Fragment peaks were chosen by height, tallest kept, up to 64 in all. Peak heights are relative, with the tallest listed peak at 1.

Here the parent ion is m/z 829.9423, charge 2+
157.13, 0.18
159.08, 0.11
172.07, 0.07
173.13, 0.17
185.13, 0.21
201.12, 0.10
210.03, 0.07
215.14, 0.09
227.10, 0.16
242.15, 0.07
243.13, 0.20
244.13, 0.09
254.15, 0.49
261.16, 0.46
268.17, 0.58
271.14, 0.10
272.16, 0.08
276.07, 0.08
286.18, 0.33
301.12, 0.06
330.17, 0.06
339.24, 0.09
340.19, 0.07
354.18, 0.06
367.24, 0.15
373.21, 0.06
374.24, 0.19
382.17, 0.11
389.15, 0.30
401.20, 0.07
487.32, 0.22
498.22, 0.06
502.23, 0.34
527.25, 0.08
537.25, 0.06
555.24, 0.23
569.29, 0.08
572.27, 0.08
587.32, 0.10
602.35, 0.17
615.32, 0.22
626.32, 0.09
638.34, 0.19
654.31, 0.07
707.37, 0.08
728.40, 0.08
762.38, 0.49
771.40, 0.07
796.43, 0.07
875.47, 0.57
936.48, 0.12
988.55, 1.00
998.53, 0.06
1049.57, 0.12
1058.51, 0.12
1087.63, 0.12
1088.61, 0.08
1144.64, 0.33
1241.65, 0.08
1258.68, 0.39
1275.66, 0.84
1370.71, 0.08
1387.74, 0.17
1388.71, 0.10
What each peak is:
y2 261.16
y3 374.24
y4 487.32
y5 602.35
y6 762.38
y7 875.47
y8 988.55
y9 1087.63
y10 1144.64
y11 1258.68
b2 159.08
b3 272.16
b4 401.20
b6 572.27
y2-NH3 244.13
y11-NH3 1241.65
y12-NH3 1370.71
b3-H2O 254.15
b5-NH3 498.22
b6-NH3 555.24
b7-NH3 654.31
a4 373.21
int. NG 172.07
int. SL-CO 173.13
int. SL 201.12
int. LE-CO 215.14
int. LE 243.13
int. NGV 271.14
int. C(+57.02)D 276.07
int. ENG 301.12
int. SLE 330.17
int. LC(+57.02)D 389.15
int. LLC(+57.02)D 502.23
Best hit: ASLENGVLLC(+57.02)DLINK
Chance of being right: 0.99
Molecular formula: C71H123N19O24S
Calculated monoisotopic mass: 1657.8709 Da
Explained intensity: 59%
Cleavages seen: 12 of 14
Taxon: Homo sapiens

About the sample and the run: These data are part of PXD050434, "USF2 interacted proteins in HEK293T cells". The sample derives from Homo sapiens. Experimental condition: strain: HEK293T; material: cells; genotype: overexpression of GFP-USF2; treatment: GFP-Trap pull-down (bait GFP-USF2); extract: GFP-Trap eluate. Enzyme: trypsin. Run on Orbitrap Exploris 240, fragmented with HCD.